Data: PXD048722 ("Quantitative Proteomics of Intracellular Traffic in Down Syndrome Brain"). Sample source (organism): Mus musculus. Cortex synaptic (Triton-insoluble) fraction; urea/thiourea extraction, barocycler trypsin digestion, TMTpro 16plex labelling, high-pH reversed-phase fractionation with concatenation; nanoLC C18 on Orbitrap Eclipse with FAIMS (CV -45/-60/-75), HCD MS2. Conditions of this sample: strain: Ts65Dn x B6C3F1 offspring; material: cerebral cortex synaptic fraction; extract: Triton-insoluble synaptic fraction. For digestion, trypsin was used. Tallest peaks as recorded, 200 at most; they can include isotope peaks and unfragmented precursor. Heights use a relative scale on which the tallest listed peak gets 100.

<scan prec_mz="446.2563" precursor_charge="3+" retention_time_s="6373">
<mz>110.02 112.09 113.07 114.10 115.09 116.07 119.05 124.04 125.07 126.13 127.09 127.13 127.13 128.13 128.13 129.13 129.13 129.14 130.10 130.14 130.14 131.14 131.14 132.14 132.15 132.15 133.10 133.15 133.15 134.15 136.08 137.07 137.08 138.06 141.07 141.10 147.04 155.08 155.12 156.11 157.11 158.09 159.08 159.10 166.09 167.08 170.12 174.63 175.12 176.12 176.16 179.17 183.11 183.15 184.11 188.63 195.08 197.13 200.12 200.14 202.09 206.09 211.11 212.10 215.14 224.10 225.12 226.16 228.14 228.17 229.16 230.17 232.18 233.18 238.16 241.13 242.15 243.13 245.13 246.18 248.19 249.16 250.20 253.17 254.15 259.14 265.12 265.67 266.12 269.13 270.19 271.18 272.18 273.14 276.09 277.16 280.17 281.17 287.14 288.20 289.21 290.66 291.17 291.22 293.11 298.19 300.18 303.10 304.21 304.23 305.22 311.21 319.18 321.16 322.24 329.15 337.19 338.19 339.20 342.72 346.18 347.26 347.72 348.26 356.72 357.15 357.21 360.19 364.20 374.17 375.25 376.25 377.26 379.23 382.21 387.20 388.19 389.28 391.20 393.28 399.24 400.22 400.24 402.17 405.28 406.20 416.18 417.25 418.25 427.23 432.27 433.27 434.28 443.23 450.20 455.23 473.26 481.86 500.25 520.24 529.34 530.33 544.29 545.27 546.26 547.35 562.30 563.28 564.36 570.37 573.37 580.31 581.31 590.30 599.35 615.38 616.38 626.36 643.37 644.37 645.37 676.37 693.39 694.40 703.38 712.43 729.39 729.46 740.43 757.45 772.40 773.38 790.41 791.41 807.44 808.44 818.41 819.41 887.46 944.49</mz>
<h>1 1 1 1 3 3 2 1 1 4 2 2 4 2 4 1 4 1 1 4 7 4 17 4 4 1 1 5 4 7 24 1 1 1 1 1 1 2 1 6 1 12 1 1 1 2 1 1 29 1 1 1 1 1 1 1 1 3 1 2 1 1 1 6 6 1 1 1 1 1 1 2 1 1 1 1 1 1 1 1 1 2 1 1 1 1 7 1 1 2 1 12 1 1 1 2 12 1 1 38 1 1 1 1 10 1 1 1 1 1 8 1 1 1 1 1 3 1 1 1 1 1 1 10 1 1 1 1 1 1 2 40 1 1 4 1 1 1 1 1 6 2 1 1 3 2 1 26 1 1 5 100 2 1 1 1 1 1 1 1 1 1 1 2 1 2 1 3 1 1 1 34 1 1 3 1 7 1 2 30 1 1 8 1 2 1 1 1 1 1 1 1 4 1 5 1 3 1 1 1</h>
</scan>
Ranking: {"[+304.2071]-AGPNIYELR": "near certain, 99%"}
Theoretical neutral mass: 1335.7471 Da | Bond coverage: 8 of 8 | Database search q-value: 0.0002 | Taxon: Mus musculus | Observed mass: 1335.747 Da
Annotated peaks: 175.12 (y1+), 288.20 (y2+), 417.25 (y3+), 580.31 (y4+), 290.66 (y4++), 693.39 (y5+), 807.44 (y6+), 376.25 (b1+), 433.27 (b2+), 530.33 (b3+), 644.37 (b4+), 757.45 (b5+), 157.11 (y1-H2O+), 158.09 (y1-NH3+), 270.19 (y2-H2O+), 271.18 (y2-NH3+), 399.24 (y3-H2O+), 400.22 (y3-NH3+), 200.12 (y3-H2O++), 562.30 (y4-H2O+), 563.28 (y4-NH3+), 676.37 (y5-NH3+), 790.41 (y6-NH3+), 887.46 (y7-NH3+), 944.49 (y8-NH3+), 626.36 (b4-H2O+), 740.43 (b5-NH3+), 348.26 (a1+), 405.28 (a2+), 616.38 (a4+), 729.46 (a5+), 127.09 (internal GP-CO), 155.08 (internal GP), 184.11 (internal PN-CO), 200.14 (internal NI-CO), 212.10 (internal PN), 215.14 (internal EL-CO), 225.12 (internal EL-H2O), 228.14 (internal NI), 243.13 (internal EL), 249.16 (internal IY-CO), 265.12 (internal YE-CO), 269.13 (internal GPN), 277.16 (internal IY), 293.11 (internal YE), 382.21 (internal GPNI), 388.19 (internal IYE-H2O), 391.20 (internal NIY), 406.20 (internal IYE), 520.24 (internal NIYE), 112.09 (imm(R-NH3)), 136.08 (imm(Y)), 305.22 (cleaved tag), 126.13 (reporter), 127.13 (reporter), 127.13 (reporter), 128.13 (reporter), 128.13 (reporter), 129.13 (reporter), 129.13 (reporter), 129.14 (reporter), 130.14 (reporter), 130.14 (reporter), 131.14 (reporter), 131.14 (reporter), 132.14 (reporter), 132.15 (reporter), 132.15 (reporter), 133.15 (reporter), 133.15 (reporter), 134.15 (reporter), 137.08 (imm(Y) isotope), 159.10 (y1-NH3+ isotope), 176.12 (y1+ isotope), 266.12 (internal YE-CO isotope), 272.18 (y2-NH3+ isotope), 289.21 (y2+ isotope), 377.26 (b1+ isotope), 400.24 (y3-H2O+ isotope), 418.25 (y3+ isotope), 434.28 (b2+ isotope), 581.31 (y4+ isotope), 645.37 (b4+ isotope), 694.40 (y5+ isotope), 791.41 (y6-NH3+ isotope), 808.44 (y6+ isotope)